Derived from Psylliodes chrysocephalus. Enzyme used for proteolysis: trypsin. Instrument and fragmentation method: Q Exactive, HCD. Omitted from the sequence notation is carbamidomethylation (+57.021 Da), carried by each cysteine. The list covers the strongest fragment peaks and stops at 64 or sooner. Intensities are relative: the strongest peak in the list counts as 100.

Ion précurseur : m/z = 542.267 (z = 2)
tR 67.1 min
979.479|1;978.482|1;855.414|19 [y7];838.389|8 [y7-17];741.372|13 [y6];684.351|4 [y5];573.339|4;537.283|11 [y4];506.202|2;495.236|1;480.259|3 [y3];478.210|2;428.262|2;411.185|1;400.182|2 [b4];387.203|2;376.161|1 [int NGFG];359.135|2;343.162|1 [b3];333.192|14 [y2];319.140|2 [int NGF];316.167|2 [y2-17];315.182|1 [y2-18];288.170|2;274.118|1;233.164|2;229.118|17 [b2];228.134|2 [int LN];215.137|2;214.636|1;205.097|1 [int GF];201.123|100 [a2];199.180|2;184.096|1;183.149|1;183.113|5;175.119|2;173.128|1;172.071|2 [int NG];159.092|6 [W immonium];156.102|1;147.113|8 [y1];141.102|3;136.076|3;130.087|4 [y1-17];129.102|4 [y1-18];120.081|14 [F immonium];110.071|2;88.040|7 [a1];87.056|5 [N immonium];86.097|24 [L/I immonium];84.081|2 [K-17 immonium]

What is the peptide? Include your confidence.
DLNGFGFWK (99%)

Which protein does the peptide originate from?
Beta-galactosidase (PSYICH_LOCUS10103, A0A9P0D495), residues 471 to 479; it is shared, with other genes numbering 1.